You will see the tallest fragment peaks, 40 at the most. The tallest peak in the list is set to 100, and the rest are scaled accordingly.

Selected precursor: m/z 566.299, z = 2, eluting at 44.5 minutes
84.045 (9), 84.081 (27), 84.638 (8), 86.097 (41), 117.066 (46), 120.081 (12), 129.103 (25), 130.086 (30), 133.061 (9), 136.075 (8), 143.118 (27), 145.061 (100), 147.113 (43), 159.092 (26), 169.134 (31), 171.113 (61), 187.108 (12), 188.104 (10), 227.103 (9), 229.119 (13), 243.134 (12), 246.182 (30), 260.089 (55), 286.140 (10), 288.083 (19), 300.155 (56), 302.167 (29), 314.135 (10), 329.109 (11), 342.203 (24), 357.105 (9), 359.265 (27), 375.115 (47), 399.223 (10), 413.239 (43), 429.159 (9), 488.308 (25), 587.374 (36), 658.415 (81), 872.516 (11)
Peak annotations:
imm(E-H2O): 84.045
imm(K-NH3): 84.081
imm(L/I): 86.097
a(2): 117.066
y(1)-H2O: 129.103
y(1)-NH3: 130.086
VA-CO internal: 143.118
b(2): 145.061
y(1): 147.113
VA internal: 171.113
VE internal: 229.119
EL internal: 243.134
y(2): 246.182
b(3): 260.089
DVA internal: 286.140
GDD internal: 288.083
AVE internal: 300.155
VEL internal: 342.203
b(4)-H2O: 357.105
y(3): 359.265
b(4): 375.115
VAVE internal: 399.223
AVEL internal: 413.239
y(4): 488.308
y(5): 587.374
y(6): 658.415
y(8): 872.516
Candidate: SGDDVAVELVK (0.99)
Mods: none
Chemical formula: C48H82N12O19
Share of listed intensity explained: 83%
Backbone bonds with an ion: 9 of 10
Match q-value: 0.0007

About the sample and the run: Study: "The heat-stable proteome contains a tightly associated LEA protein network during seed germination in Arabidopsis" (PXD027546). Material from Arabidopsis thaliana was analysed. The study follows Arabidopsis seed germination over 72 hours, from dry seed through 24, 36, 48, 60 and 72 hours after imbibition. It focuses on the heat-stable proteome, including late embryogenesis abundant proteins, alongside primary metabolites. Three biological replicates per time point were used for proteomics. Sample conditions: strain: Col-0; genotype: wild type; extract: heat-stable protein fraction. The protein sample was treated with trypsin for digestion. The spectra come from Q Exactive HF, and fragmentation was by HCD.